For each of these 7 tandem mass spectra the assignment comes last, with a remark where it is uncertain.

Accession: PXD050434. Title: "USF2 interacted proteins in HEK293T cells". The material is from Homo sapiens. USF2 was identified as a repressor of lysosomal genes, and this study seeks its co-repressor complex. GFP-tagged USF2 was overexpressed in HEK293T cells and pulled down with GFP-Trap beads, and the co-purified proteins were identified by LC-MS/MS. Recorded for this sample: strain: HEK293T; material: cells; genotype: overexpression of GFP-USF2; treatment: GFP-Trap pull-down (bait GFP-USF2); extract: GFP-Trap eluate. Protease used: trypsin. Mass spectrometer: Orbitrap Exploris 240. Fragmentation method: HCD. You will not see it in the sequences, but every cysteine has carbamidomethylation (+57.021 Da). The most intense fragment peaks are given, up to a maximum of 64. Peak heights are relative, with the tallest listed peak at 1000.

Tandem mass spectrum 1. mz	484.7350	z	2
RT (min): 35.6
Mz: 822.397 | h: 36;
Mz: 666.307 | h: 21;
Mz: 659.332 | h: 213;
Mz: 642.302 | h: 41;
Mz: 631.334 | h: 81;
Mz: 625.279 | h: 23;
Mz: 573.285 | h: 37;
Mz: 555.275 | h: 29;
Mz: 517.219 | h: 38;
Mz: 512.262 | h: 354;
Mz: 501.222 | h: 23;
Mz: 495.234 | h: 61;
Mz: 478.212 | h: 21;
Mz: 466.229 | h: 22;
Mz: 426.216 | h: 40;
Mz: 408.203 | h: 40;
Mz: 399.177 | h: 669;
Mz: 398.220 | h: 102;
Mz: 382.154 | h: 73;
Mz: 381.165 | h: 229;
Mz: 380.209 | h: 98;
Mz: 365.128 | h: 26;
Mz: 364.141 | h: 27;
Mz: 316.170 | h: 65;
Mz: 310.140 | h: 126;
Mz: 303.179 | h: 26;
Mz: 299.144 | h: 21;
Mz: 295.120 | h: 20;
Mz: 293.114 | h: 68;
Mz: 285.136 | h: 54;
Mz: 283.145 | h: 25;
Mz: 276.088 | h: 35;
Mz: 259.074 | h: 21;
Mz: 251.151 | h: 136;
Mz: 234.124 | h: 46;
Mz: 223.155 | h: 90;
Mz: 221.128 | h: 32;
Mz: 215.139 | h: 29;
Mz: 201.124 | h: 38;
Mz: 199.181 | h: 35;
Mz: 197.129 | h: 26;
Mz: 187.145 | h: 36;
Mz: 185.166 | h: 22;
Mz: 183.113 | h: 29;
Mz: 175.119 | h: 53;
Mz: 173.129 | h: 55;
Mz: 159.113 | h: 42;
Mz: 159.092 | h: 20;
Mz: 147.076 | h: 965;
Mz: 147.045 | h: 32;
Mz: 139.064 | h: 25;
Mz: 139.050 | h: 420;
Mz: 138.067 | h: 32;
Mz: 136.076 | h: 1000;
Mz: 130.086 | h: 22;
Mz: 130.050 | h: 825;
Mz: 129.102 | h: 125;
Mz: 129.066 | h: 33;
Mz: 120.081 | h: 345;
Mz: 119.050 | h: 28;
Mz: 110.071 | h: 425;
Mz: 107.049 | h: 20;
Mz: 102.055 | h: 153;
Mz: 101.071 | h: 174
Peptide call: NFHIFYQ
Reliability: probable, 85%
Molecular formula: C48H61N11O11
Theoretical neutral mass: 967.4552 Da
Stretches of unproven order: N1-H3
Fragment ions:
- 101.071: Imm-Q
- 110.071: Imm-H
- 120.081: Imm-F
- 129.066: y(1)-H2O
- 130.050: y(1)-NH3
- 136.076: Imm-Y
- 147.076: y(1)
- 223.155: HI-CO internal
- 234.124: a(2)
- 251.151: HI internal
- 285.136: FH internal
- 293.114: y(2)-NH3
- 310.140: y(2)
- 381.165: b(3)-H2O
- 382.154: b(3)-NH3
- 398.220: FHI internal
- 399.177: b(3)
- 495.234: b(4)-NH3
- 512.262: b(4)
- 631.334: a(5)
- 642.302: b(5)-NH3
- 659.332: b(5)
- 822.397: b(6)

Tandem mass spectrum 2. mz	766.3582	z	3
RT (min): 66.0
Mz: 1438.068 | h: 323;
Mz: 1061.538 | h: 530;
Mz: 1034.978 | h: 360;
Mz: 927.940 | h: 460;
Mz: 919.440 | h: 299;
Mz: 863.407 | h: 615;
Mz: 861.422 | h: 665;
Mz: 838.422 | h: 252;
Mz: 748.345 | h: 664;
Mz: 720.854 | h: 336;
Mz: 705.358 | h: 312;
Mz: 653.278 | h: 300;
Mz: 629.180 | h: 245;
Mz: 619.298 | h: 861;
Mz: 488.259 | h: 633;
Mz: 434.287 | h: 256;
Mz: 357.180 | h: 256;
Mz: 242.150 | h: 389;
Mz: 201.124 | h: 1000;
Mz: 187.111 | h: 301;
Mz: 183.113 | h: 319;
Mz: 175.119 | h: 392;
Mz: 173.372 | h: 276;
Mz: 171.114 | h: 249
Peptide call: EVDVEGLDEVLSLLEMGNAAR, carrying a calcium ion in place of two protons (+37.947 Da) at an undetermined site
Reliability: probable, 90%
Fragment ions:
- 171.114: GL internal
- 175.119: y(1)
- 201.124: a(2)
- 488.259: y(5)
- 619.298: y(6)
- 720.854: y(13)^2
- 748.345: y(7)
- 861.422: y(8)
- 863.407: y(16)^2
- 927.940: y(17)^2
- 1034.978: y(19)^2
- 1061.538: y(10)

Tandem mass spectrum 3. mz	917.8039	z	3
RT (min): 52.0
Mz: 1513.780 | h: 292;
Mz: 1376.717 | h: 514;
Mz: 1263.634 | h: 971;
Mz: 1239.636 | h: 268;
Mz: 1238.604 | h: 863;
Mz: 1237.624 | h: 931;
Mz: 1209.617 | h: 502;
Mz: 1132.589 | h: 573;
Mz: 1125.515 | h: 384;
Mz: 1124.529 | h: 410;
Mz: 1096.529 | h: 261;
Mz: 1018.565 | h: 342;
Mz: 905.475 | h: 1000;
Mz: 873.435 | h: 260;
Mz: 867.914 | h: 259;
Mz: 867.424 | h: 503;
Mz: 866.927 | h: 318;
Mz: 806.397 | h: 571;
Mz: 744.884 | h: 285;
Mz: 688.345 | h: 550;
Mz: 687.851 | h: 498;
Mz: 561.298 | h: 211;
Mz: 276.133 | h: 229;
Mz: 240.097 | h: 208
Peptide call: YRMPFAWTAIHLMNIVSSAGSLER isolated at M+1
Reliability: probable, 90%
Molecular formula: C124H192N34O33S2
Theoretical neutral mass: 2749.3832 Da
Stretches of unproven order: Y1-A9, S17-A19, G20-R24
Fragment ions:
- 561.298: y(5)
- 687.851: b(11)^2
- 806.397: y(8)
- 866.927: b(14)^2
- 867.424: b(14)^2 13C
- 905.475: y(9)
- 1018.565: y(10)
- 1124.529: b(9)
- 1132.589: y(11)
- 1209.617: a(10)
- 1237.624: b(10)
- 1263.634: y(12)
- 1376.717: y(13)
- 1513.780: y(14)

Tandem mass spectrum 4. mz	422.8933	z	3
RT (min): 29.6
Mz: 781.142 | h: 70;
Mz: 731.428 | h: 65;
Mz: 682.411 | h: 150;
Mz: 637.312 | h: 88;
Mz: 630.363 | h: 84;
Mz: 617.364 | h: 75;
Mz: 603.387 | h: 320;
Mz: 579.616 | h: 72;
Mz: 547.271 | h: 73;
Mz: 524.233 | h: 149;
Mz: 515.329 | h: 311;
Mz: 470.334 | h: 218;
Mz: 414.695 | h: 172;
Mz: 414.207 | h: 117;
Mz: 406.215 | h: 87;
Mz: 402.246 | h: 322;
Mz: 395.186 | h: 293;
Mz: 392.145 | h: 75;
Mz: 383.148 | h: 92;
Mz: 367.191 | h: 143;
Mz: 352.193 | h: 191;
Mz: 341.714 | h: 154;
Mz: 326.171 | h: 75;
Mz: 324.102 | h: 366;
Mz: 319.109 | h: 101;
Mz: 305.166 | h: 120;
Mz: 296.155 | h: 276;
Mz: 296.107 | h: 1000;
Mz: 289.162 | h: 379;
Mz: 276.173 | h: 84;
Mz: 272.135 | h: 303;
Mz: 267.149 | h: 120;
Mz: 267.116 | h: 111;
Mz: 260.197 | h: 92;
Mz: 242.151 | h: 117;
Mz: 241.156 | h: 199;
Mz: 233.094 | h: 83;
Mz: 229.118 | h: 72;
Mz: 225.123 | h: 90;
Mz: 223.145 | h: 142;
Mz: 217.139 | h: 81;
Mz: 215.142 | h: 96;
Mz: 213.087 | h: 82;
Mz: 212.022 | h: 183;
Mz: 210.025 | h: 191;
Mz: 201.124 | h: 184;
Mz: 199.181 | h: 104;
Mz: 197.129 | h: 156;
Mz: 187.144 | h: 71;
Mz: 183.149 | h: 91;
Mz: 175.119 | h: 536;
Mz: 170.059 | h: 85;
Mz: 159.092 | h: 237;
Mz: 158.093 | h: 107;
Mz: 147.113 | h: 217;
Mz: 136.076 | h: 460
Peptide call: LKEEIDLLNR + an aluminium ion in place of three protons (+23.958 Da) (site open)
Reliability: probable, 90%
Fragment ions:
- 158.093: y(1)-NH3
- 175.119: y(1)
- 272.135: y(2)-NH3
- 289.162: y(2)
- 367.191: a(3)
- 395.186: b(3)
- 402.246: y(3)
- 515.329: y(4)
- 524.233: b(4)
- 630.363: y(5)
- 637.312: b(5)

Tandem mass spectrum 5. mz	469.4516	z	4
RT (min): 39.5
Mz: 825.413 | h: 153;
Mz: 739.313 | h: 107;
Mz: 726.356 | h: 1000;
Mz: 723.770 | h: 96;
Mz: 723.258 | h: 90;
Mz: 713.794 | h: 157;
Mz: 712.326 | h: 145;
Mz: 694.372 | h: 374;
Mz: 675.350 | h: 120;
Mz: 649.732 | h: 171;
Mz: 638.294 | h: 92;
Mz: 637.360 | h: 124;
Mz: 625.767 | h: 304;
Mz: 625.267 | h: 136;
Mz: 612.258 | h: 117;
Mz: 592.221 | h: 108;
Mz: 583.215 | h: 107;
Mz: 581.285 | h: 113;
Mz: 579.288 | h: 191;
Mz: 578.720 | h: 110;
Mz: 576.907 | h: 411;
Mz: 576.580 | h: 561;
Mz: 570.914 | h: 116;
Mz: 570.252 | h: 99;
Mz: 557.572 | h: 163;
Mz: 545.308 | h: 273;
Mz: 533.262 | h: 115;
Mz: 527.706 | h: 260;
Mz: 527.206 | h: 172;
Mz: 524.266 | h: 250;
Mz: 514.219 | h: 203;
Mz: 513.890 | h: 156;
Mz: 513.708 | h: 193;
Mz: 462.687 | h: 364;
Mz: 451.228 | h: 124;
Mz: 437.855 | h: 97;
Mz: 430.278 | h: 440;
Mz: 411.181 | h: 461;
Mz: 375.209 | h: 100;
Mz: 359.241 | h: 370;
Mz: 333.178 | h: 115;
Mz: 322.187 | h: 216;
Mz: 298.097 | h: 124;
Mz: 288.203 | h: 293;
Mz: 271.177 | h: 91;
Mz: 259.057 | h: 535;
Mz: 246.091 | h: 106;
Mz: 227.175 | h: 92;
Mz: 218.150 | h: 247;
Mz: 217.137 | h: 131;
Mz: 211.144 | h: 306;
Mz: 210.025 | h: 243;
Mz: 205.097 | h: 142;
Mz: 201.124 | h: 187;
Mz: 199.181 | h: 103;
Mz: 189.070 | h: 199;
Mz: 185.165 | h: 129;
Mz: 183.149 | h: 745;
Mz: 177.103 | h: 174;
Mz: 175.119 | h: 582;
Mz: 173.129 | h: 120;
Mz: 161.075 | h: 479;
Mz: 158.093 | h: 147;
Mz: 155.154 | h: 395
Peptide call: FGMLDATDGPGTEDAALR and a calcium ion in place of two protons (+37.947 Da), position not fixed by the fragments
Reliability: uncertain, 40%
Fragment ions:
- 158.093: y(1)-NH3
- 175.119: y(1)
- 177.103: a(2)
- 205.097: b(2)
- 271.177: y(2)-NH3
- 288.203: y(2)
- 359.241: y(3)
- 430.278: y(4)
- 545.308: y(5)
- 713.794: y(14)^2

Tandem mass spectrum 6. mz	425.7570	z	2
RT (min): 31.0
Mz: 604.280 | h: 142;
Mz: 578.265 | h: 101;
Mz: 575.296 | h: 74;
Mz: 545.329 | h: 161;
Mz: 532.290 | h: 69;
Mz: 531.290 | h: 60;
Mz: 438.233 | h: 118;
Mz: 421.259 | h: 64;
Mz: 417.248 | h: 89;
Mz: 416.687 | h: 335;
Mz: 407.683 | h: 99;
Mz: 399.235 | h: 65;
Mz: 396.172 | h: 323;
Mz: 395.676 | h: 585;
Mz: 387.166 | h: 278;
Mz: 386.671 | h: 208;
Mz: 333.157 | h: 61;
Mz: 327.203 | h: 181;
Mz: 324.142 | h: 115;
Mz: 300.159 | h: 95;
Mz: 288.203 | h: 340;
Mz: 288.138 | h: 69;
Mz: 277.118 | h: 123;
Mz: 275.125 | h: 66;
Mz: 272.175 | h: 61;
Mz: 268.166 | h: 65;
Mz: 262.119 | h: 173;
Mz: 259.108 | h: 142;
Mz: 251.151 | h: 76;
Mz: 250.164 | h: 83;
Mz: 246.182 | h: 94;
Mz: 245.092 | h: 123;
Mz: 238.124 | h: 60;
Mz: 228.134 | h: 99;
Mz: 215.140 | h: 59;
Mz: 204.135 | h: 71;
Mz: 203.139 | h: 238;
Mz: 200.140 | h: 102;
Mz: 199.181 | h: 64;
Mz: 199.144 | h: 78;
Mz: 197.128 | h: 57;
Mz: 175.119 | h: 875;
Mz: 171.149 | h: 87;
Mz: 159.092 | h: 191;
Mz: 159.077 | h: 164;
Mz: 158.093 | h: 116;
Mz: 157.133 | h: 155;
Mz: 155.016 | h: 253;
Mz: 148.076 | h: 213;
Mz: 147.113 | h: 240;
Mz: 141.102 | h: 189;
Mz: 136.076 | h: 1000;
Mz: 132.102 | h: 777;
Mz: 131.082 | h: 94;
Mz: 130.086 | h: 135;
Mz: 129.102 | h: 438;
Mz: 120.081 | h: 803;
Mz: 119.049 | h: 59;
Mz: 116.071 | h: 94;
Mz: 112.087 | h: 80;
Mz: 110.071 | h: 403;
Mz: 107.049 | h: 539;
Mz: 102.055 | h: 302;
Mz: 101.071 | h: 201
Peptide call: not identified

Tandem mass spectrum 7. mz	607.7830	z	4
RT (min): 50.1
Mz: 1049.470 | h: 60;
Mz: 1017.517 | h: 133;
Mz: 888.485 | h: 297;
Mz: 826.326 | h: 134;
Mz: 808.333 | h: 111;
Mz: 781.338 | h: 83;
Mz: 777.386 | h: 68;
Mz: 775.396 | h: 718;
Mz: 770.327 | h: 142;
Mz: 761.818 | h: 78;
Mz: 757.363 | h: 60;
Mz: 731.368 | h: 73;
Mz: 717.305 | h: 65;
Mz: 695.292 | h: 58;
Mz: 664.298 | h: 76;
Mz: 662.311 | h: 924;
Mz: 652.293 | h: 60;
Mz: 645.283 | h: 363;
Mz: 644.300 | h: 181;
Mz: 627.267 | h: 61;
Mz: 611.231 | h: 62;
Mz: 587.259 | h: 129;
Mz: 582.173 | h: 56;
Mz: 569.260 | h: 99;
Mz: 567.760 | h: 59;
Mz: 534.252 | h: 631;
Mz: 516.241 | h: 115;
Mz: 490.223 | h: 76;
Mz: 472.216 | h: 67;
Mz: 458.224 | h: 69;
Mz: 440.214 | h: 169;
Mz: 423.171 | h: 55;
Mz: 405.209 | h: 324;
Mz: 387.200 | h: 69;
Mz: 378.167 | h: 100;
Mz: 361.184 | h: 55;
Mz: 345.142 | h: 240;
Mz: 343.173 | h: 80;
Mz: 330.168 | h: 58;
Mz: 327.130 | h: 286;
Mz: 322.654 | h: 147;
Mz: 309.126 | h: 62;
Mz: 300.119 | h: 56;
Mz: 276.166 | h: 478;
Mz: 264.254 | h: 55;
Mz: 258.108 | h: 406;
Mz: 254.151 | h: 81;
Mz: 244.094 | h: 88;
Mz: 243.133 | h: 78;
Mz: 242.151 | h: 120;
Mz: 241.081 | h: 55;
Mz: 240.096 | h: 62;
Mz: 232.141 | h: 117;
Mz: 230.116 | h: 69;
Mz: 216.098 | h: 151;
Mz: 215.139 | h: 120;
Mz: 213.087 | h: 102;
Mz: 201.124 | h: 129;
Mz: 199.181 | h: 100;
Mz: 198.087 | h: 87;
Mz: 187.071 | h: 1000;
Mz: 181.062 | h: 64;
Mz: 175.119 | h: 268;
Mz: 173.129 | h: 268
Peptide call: DVASLSSQLQDTQELLQEETR plus a calcium ion in place of two protons (+37.947 Da), site not determined
Reliability: probable, 90%
Fragment ions:
- 173.129: SL-CO internal
- 175.119: y(1)
- 198.087: SQ-H2O internal
- 201.124: SL internal
- 215.139: EL-CO internal
- 216.098: SQ internal
- 230.116: TQ internal
- 240.096: QE-H2O internal
- 242.151: QL internal
- 243.133: EL internal
- 244.094: QD internal
- 258.108: QE internal
- 276.166: y(2)
- 322.654: y(5)-H2O^2
- 327.130: QDT-H2O internal
- 345.142: QDT internal
- 387.200: y(3)-H2O
- 405.209: y(3)
- 458.224: LQDT internal
- 516.241: y(4)-H2O
- 534.252: y(4)
- 611.231: b(6)
- 644.300: y(5)-H2O
- 645.283: y(5)-NH3
- 662.311: y(5)
- 775.396: y(6)
- 826.326: b(8)
- 888.485: y(7)
- 1017.517: y(8)